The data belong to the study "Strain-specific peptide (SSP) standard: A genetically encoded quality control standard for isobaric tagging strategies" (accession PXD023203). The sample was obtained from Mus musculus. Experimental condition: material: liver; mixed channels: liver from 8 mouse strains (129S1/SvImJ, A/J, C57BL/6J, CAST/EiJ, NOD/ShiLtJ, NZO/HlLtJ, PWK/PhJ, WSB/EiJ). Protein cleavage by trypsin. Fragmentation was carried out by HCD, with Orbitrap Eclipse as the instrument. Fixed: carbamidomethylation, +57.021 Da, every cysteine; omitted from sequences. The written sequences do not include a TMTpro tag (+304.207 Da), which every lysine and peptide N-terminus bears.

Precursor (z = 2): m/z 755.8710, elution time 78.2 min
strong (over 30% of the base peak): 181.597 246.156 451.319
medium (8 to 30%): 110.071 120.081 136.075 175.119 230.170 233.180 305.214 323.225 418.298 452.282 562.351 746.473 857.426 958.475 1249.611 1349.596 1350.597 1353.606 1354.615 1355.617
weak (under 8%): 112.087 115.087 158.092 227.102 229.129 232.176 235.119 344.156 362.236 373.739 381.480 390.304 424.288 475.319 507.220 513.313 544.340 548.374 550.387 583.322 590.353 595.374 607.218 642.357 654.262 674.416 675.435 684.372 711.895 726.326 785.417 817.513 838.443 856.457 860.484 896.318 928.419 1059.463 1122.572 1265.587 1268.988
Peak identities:
- y1 +R, 175.119
- y2 +A, 246.156
- y6, 726.326
- y8 +TT, 928.419
- y9 +M, 1059.463
- b1 +F, 452.282
- b2 +M, 583.322
- b3 +T, 684.372
- b4 +T, 785.417
- b5 +A, 856.457
- b8 +MYD, 1265.587
- y1-17, 158.092
- y2-17, 229.129
- y3-17, 344.156
- y4-17, 507.220
- b5-18, 838.443
- a1, 424.288
- imm(R-17), 112.087
- imm(F), 120.081
- imm(Y), 136.075
- whole tag, 305.214
Best match: FMTTAMYDAR
ID confidence: firm, 99%
PTMs: only the fixed ones; Monoisotopic mass: 1509.7281 Da; Error: -0.4 ppm; Intensity explained: 37%; Bonds covered: 7 of 9; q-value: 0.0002; From protein: Regulator of nonsense transcripts 1 (Upf1, Q9EPU0); Neutral mass: 1509.727 Da; Stretches of unproven order: M6-D8